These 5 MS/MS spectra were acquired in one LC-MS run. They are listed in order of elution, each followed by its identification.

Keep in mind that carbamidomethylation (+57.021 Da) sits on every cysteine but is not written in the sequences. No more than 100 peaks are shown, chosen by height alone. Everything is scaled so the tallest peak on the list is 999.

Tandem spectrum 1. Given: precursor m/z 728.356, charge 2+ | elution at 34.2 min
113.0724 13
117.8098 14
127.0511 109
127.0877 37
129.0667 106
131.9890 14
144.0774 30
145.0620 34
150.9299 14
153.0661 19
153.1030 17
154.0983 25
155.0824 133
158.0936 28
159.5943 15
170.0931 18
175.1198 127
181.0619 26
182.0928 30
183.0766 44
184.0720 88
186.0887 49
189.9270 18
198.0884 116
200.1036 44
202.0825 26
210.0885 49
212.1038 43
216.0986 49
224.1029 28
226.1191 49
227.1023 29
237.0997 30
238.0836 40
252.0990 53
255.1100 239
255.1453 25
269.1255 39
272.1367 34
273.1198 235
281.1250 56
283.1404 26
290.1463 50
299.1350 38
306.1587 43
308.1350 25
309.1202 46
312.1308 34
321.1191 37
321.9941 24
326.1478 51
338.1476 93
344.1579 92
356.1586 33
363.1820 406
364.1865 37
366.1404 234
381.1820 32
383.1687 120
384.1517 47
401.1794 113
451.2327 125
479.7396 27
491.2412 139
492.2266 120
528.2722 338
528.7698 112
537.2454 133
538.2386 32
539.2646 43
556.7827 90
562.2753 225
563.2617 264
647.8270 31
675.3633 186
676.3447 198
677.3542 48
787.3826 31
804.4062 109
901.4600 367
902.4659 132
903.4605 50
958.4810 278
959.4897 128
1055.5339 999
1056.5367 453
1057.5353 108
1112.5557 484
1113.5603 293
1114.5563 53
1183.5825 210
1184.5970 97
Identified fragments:
* 175.12 = y1
* 306.16 = y2
* 363.18 = y3
* 492.23 = y4
* 563.26 = y5
* 676.34 = y6
* 804.41 = y7
* 901.46 = y8
* 451.23 = y8++
* 958.48 = y9
* 479.74 = y9++
* 1055.53 = y10
* 528.27 = y10++
* 1112.56 = y11
* 556.78 = y11++
* 1183.58 = y12
* 145.06 = b2
* 273.12 = b3
* 344.16 = b4
* 401.18 = b5
* 158.09 = y1-NH3
* 787.38 = y7-NH3
* 127.05 = b2-H2O
* 255.11 = b3-H2O
* 326.15 = b4-H2O
* 383.17 = b5-H2O
* 384.15 = b5-NH3
* 537.25 = b7-H2O
* 127.09 = internal-GP-CO
* 129.07 = internal-AG
* 155.08 = internal-GP
* 198.09 = internal-SQ-H2O
* 200.10 = internal-QA
* 212.10 = internal-GPG
* 216.10 = internal-SQ
* 226.12 = internal-PQ
* 283.14 = internal-GPQ
* 364.19 = y3 M+1
* 528.77 = y10++ M+1
* 677.35 = y6 M+1
* 902.47 = y8 M+1
* 959.49 = y9 M+1
* 1056.54 = y10 M+1
* 1057.54 = y10 M+2
* 1113.56 = y11 M+1
* 1114.56 = y11 M+2
Candidates: {"GSQAGPGPQLAQ(+0.98)GMR": "85%", "GSQAGPGPQ(+0.98)LAQGMR": "15%"}
These differ only in where the modification sits.
Modifications: deamidation on Q12 | Molecular formula: C59H98N20O21S | Cleavages seen: 13 of 14 | Species: Homo sapiens | Order not shown by the fragments: G1-S2

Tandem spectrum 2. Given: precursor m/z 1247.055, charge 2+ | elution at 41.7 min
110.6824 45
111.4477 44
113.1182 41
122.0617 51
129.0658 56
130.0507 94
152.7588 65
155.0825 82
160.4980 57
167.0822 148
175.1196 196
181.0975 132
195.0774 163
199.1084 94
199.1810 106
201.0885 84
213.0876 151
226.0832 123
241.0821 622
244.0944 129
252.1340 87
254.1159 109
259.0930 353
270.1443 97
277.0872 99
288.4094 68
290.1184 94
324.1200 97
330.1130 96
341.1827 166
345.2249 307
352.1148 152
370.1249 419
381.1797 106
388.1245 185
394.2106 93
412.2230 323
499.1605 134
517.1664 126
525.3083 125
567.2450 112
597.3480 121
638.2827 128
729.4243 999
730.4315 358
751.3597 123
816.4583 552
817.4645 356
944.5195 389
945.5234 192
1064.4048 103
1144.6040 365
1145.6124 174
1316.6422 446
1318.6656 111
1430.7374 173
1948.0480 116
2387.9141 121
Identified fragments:
* 175.12 = y1
* 345.22 = y3
* 729.42 = y7
* 816.46 = y8
* 944.52 = y10
* 1144.60 = y12
* 1316.64 = y14
* 259.09 = b2
* 241.08 = b2-H2O
* 370.12 = b3-H2O
* 499.16 = b4-H2O
* 129.07 = internal-GA
* 201.09 = internal-AE
* 244.09 = internal-GDA
* 277.09 = internal-EM(+15.99)
* 290.12 = internal-M(+15.99)AA
* 730.43 = y7 M+1
* 817.46 = y8 M+1
* 945.52 = y10 M+1
* 1145.61 = y12 M+1
Candidates: {"EEEEEEM(+15.99)AALGDAEGASPSSLGLR": "90%"}
Modifications: oxidation on M7 | Molecular formula: C100H161N27O45S | Cleavages seen: 8 of 23 | Species: Homo sapiens | Order not shown by the fragments: E3-L10, G11-D12, A13-E14, G15-A16, P18-L21, G22-L23

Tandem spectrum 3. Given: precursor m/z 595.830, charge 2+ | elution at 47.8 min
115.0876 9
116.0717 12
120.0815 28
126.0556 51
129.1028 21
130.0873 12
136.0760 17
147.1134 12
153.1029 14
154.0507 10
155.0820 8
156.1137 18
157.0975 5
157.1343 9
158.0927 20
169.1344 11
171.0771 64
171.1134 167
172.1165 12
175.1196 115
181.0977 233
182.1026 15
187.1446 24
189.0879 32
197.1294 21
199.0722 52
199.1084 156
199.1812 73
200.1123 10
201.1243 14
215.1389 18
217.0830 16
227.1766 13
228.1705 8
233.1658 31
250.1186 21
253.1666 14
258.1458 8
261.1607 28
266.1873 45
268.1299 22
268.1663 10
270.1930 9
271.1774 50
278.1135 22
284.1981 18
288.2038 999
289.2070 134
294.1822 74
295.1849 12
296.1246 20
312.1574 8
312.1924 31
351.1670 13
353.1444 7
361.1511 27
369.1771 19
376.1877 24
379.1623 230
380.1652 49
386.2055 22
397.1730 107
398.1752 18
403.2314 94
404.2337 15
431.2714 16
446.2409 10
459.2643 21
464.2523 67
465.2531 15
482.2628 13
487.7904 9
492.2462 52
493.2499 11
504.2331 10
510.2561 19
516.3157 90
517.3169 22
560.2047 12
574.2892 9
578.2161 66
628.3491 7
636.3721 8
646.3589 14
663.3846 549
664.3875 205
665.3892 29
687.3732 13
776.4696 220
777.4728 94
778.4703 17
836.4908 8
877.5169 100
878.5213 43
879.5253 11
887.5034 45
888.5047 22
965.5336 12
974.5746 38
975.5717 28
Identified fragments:
* 175.12 = y1
* 288.20 = y2
* 403.23 = y3
* 516.32 = y4
* 663.38 = y5
* 776.47 = y6
* 877.52 = y7
* 974.57 = y8
* 487.79 = y8++
* 217.08 = b2
* 158.09 = y1-NH3
* 270.19 = y2-H2O
* 271.18 = y2-NH3
* 386.21 = y3-NH3
* 646.36 = y5-NH3
* 199.07 = b2-H2O
* 296.12 = b3-H2O
* 397.17 = b4-H2O
* 510.26 = b5-H2O
* 189.09 = a2
* 171.11 = internal-PT-CO
* 181.10 = internal-PT-H2O
* 187.14 = internal-TI-CO
* 197.13 = internal-TI-H2O
* 199.11 = internal-PT
* 215.14 = internal-TI
* 233.17 = internal-IF-CO
* 261.16 = internal-IF
* 294.18 = internal-PTI-H2O
* 312.19 = internal-PTI
* 376.19 = internal-FID
* 459.26 = internal-PTIF
* 687.37 = internal-PTIFID
* 120.08 = imm F
* 172.12 = internal-PT-CO M+1
* 182.10 = internal-PT-H2O M+1
* 200.11 = internal-PT M+1
* 289.21 = y2 M+1
* 295.18 = internal-PTI-H2O M+1
* 398.18 = b4-H2O M+1
* 404.23 = y3 M+1
* 517.32 = y4 M+1
* 664.39 = y5 M+1
* 665.39 = y5 M+2
* 777.47 = y6 M+1
* 778.47 = y6 M+2
* 878.52 = y7 M+1
* 879.53 = y7 M+2
* 975.57 = y8 M+1
Candidates: {"ESPTIFIDLR": "90%"}
Modifications: none | Molecular formula: C54H87N13O17 | Cleavages seen: 8 of 9 | Species: Homo sapiens | Order not shown by the fragments: E1-S2

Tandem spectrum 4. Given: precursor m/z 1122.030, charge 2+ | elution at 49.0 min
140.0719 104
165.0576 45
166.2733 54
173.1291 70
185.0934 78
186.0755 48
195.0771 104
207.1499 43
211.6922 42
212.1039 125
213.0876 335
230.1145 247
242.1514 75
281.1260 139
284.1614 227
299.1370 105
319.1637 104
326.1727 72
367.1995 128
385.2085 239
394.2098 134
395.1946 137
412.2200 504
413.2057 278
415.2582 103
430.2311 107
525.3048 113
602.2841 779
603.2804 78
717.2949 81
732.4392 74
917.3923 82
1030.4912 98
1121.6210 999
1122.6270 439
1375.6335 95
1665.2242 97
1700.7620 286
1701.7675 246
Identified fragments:
* 319.16 = y3
* 602.28 = y6
* 917.39 = y9
* 1030.49 = y10
* 1700.76 = y16
* 230.11 = b2
* 430.23 = b4
* 212.10 = b2-H2O
* 213.09 = b2-NH3
* 299.14 = b3-H2O
* 412.22 = b4-H2O
* 413.21 = b4-NH3
* 525.30 = b5-H2O
* 326.17 = internal-IPD
* 415.26 = internal-TSLI
* 1701.77 = y16 M+1
Candidates: {"QTSLIPDLSEELAEDPADGDK": "90%"}
Modifications: none | Molecular formula: C94H151N23O40 | Cleavages seen: 7 of 20 | Species: Homo sapiens | Order not shown by the fragments: Q1-T2, S3-L4, P6-E11, A13-D15, P16-D18, G19-K21

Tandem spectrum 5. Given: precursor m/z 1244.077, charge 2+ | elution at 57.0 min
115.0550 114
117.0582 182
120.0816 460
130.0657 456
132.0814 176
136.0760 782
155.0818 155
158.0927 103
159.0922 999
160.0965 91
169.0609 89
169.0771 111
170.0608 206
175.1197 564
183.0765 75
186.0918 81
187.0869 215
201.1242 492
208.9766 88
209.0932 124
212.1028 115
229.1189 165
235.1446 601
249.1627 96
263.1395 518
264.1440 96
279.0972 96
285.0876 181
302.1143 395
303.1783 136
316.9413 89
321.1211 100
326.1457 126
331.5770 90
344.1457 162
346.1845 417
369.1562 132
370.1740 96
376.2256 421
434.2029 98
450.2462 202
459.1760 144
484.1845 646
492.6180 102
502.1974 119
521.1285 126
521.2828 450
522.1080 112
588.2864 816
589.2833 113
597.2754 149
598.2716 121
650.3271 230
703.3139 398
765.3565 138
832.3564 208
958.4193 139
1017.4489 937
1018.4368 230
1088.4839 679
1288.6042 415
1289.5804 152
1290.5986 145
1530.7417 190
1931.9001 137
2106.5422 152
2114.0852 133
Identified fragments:
* 175.12 = y1
* 346.18 = y3
* 588.29 = y5
* 703.31 = y6
* 832.36 = y7
* 1017.45 = y9
* 1088.48 = y10
* 1288.60 = y12
* 502.20 = b4
* 958.42 = b8
* 158.09 = y1-NH3
* 183.08 = b2-H2O
* 369.16 = b3-H2O
* 484.18 = b4-H2O
* 597.28 = b5-H2O
* 201.12 = internal-SL
* 229.12 = internal-DL
* 302.11 = internal-WD
* 344.15 = internal-DLD
* 459.18 = internal-DLDD
* 159.09 = imm W
* 160.10 = imm W M+1
Candidates: {"EAWDLDDILQSLAGQEDNQGNR": "90%"}
Modifications: none | Molecular formula: C103H159N31O41 | Cleavages seen: 10 of 21 | Species: Homo sapiens | Order not shown by the fragments: E1-D4, L5-I8, L9-Q10, S11-L12, G14-Q15, N18-Q19, G20-N21

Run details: Source species: Homo sapiens. Peptide fragmentation: HCD.